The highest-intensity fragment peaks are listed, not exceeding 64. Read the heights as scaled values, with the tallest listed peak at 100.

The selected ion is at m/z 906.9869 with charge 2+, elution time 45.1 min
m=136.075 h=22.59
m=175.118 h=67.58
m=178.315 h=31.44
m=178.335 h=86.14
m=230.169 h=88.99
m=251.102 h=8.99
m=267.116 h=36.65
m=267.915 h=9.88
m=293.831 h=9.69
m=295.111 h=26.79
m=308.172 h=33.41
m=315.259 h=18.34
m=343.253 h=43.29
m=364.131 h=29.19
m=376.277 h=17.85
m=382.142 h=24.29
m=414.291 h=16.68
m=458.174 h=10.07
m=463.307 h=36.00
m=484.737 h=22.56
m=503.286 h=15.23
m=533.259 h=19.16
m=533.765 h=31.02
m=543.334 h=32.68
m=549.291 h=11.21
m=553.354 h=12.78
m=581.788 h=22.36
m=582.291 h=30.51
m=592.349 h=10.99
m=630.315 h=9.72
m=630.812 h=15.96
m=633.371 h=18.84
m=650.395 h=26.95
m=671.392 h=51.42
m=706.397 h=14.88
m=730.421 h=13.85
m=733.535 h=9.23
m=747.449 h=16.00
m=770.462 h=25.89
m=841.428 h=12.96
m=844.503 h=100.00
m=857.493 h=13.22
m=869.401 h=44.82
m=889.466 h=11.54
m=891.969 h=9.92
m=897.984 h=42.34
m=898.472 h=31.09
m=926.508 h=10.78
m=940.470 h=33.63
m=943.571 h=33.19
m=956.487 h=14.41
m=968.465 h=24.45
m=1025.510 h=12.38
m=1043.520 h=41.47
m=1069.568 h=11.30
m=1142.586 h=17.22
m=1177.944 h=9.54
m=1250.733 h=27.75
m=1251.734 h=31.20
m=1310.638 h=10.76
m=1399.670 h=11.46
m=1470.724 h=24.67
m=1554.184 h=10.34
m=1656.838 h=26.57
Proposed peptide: (+229.16)-LAEQVSSYNESK(+229.16)
Probability correct: 99%
PTMs: a TMT 6/10/11-plex tag on the N-terminus and a TMT 6/10/11-plex tag on K12; Molecular formula: C73[13C]8H131N17[15N]2O27; Mass error: -4.3 ppm; Matched intensity: 36%; Bond coverage: 10 of 11; Source protein: GPALPP motifs-containing protein 1 (GPALPP1, Q8IXQ4); Location: 260-271; Order not fixed by the main ion series: S7-Y8
Annotation:
136.075 imm Y
230.169 tag ion
315.259 a1
343.253 b1
376.277 y1
414.291 b2
463.307 y2
543.334 b3
592.349 y3
671.392 b4
706.397 y4
770.462 b5
857.493 b6
897.984 precursor-H2O²⁺
898.472 precursor-NH3²⁺
926.508 b7-H2O
956.487 y6
1025.510 y7-H2O
1043.520 y7
1142.586 y8
1470.724 y11

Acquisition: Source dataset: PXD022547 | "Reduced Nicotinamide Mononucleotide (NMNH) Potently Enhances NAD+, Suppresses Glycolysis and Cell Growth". Sample organism: Homo sapiens. Sample conditions: material: cultured cells. The protein sample was treated with trypsin for digestion. Instrument: Orbitrap Fusion Lumos, HCD.